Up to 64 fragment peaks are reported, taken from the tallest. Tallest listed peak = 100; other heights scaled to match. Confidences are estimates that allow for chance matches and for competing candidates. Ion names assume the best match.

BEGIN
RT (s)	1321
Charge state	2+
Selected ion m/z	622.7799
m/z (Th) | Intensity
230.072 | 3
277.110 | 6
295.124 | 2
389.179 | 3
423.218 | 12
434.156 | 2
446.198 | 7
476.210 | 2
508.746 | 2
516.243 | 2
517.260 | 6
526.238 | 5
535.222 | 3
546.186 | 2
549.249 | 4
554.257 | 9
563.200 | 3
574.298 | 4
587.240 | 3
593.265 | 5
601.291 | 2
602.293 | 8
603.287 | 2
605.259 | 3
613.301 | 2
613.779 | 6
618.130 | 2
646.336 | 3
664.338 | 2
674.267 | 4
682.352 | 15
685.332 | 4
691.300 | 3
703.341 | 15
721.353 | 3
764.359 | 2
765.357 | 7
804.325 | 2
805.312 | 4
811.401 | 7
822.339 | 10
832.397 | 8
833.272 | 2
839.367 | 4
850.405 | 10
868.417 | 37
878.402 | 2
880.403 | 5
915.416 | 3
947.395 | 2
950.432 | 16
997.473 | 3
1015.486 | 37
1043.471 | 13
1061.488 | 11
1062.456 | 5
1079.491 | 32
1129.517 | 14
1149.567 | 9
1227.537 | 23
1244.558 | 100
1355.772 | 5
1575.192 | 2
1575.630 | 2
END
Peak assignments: y2 at 295.124, y3 at 423.218, y4 at 554.257, y5 at 682.352, y6 at 811.401, y7 at 868.417, y8 at 1015.486, y9 at 1129.517, b2 at 230.072, b4 at 434.156, b5 at 563.200, b6 at 691.300, b7 at 822.339, b8 at 950.432, b9 at 1079.491, y2-H2O at 277.110, y5-H2O at 664.338, y7-H2O at 850.405, y8-H2O at 997.473, b5-NH3 at 546.186, b6-NH3 at 674.267, b7-H2O at 804.325, b7-NH3 at 805.312, b9-H2O at 1061.488, b9-NH3 at 1062.456, p-H2O++ at 613.779, p at 1244.558, internal EKM at 389.179, internal GEKM at 446.198
Shortlist: {"DNFGEKMKEF": "99%"}
Modifications: none
Chemical formula: C55H81N13O18S
Theoretical neutral mass: 1243.5543 Da
Cleavages seen: 9 of 9
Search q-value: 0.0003
Order not fixed by the main ion series: none

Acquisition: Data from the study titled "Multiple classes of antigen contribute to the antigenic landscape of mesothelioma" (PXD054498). Sampled organism(s): Homo sapiens. Conditions of this sample: material: pleural effusion cells; clinical group: epithelioid malignant pleural mesothelioma; extract: HLA class I peptides (W6/32 immunoprecipitation). Protease treatment was omitted before the peptides were measured. Tandem mass spectra were obtained on Bruker Daltonics timsTOF series.